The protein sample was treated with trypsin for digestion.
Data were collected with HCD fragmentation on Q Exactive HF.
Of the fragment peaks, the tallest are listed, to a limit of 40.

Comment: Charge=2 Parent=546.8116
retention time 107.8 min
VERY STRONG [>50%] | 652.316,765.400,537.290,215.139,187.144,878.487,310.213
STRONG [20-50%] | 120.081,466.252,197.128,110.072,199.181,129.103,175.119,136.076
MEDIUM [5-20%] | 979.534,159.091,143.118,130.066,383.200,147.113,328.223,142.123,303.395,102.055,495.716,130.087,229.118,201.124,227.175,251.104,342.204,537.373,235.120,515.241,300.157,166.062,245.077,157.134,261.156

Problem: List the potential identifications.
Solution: ITIIDAPGHR
Certainty: 0.99

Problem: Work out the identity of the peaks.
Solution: 175.119 is y1 | 466.252 is y4 | 537.290 is y5 | 652.316 is y6 | 765.400 is y7 | 383.200 is y7 2+ | 878.487 is y8 | 979.534 is y9 | 215.139 is b2 | 328.223 is b3 | 197.128 is b2-H2O | 310.213 is b3-H2O | 187.144 is a2 | 199.181 is internal-II-CO | 201.124 is internal-ID-CO | 227.175 is internal-II | 229.118 is internal-ID | 300.157 is internal-IDA | 342.204 is internal-IID | 110.072 is immonium H